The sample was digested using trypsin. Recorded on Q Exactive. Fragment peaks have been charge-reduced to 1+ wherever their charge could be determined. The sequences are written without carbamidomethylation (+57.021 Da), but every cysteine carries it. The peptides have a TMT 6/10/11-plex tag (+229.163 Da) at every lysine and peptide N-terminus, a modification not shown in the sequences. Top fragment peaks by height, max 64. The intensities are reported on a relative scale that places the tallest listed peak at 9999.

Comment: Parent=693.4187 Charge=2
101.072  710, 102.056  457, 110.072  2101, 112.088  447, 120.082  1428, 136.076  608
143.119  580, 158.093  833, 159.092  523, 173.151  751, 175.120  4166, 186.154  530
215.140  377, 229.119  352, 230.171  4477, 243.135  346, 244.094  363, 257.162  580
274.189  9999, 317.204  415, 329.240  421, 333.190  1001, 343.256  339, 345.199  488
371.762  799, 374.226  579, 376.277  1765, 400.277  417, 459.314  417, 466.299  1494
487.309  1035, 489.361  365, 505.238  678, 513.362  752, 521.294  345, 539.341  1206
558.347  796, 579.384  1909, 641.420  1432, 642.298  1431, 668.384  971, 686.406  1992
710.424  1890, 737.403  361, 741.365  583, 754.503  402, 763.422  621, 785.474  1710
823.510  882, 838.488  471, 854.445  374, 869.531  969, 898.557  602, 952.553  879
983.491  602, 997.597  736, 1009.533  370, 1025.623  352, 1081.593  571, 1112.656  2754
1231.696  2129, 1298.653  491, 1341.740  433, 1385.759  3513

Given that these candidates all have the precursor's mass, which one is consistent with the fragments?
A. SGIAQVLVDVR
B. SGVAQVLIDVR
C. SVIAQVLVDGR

Option A.

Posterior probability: 99%
Interpreted peaks: 101.072 (imm Q), 112.088 (imm R-NH3), 158.093 (y1-NH3), 175.120 (y1), 230.171 (intact tag), 257.162 (y2-NH3), 274.189 (y2), 317.204 (b1), 374.226 (b2), 459.314 (a3), 487.309 (b3), 558.347 (b4), 686.406 (b5), 785.474 (b6), 898.557 (b7), 1112.656 (b9)